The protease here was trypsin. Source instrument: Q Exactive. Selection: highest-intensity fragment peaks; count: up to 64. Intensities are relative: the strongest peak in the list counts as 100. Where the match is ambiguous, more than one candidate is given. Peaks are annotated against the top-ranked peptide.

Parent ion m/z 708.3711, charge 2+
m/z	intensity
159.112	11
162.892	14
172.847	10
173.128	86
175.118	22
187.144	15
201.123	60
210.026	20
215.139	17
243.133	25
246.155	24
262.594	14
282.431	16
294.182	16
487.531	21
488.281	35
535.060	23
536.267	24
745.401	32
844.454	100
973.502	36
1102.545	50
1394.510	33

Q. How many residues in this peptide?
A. Peptide length = 12 residues.

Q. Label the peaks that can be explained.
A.
y1 +R 175.118
y2 +A 246.155
y4 +LE 488.281
y7 +VQE 844.454
y8 +E 973.502
y9 +E 1102.545
b2 +SL 201.123
a2 173.128
internal LE-CO 215.139
internal LE 243.133

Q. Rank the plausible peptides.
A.
1. SLLEEVQELEAR (0.99)

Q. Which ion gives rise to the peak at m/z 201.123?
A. The annotation at m/z 201.123 is b2, which stands for the first 2 residues (SL), charge 1+.

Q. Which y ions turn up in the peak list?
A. y1, y2, y4, y7, y8 and y9.

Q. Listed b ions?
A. b2.

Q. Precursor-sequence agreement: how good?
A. The calculated m/z comes out at 708.3725, for an error of -1.9 ppm.